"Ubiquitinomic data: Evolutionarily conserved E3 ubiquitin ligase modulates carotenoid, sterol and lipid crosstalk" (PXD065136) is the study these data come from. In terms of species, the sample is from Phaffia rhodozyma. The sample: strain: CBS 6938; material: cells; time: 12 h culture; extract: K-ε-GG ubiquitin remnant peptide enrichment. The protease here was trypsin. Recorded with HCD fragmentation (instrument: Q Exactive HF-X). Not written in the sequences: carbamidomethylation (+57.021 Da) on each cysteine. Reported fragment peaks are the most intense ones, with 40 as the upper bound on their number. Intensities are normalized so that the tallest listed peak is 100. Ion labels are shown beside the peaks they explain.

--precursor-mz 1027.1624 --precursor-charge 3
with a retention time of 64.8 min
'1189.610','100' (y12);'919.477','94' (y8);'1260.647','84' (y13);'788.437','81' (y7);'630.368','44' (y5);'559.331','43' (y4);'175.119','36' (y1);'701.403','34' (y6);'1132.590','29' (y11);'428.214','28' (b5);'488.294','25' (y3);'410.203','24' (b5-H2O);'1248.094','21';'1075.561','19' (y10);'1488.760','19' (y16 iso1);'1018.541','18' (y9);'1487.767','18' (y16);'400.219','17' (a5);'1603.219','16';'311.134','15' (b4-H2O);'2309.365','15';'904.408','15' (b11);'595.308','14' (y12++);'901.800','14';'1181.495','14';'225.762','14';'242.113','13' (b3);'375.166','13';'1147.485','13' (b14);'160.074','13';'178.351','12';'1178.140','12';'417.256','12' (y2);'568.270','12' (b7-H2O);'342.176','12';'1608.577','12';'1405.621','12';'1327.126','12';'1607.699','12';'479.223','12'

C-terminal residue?
Arginine, written R.

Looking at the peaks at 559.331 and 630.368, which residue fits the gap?
The observed gap, 71.037, agrees with the residue mass of alanine (A), 71.037.

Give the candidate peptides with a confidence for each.
#1 GPSSVSAGSSSAGDGSLSTGGIAGGGVMSAAAAK[GG]R	secure, 99%

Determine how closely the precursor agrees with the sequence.
The computed m/z is 1027.1618; the error is therefore +0.6 ppm.

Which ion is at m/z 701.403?
mz=701.403; ion=y6; description=the last 6 residues (AAAAKR), charge 1+